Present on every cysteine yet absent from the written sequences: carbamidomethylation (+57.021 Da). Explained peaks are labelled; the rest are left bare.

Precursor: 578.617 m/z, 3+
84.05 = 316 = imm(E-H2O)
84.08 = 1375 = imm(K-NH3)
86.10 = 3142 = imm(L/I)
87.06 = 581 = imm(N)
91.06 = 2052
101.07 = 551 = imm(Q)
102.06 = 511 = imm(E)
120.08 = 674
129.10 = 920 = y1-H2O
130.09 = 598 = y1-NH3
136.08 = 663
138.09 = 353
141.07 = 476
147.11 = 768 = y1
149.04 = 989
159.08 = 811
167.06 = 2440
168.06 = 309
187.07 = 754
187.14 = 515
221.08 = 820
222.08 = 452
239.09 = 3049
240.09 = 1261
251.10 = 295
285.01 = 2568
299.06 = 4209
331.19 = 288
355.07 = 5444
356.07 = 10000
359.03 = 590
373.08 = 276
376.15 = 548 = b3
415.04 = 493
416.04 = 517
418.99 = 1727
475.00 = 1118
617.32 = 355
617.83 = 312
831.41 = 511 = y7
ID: M[Oxidation]EVVNNSIEEQANLK - 60%
Measured neutral mass: 1732.829 Da

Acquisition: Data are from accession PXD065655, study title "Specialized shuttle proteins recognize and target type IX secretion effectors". Sampled organism(s): Flavobacterium johnsoniae. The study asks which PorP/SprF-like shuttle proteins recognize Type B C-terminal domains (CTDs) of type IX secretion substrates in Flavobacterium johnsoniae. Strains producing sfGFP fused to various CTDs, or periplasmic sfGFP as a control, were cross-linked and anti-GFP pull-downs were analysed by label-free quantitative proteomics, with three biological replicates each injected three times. The sample: strain: CJ1827 (streptomycin-resistant derivative of ATCC 17061); material: cell lysate; medium: Casitone Yeast Extract (CYE); extract: anti-GFP co-immunoprecipitation after DSSO cross-linking. Proteins were subjected to digestion with trypsin. The instrument was Q Exactive Plus. The peak lists were processed by MaxQuant, which moves fragments of known charge to their 1+ m/z.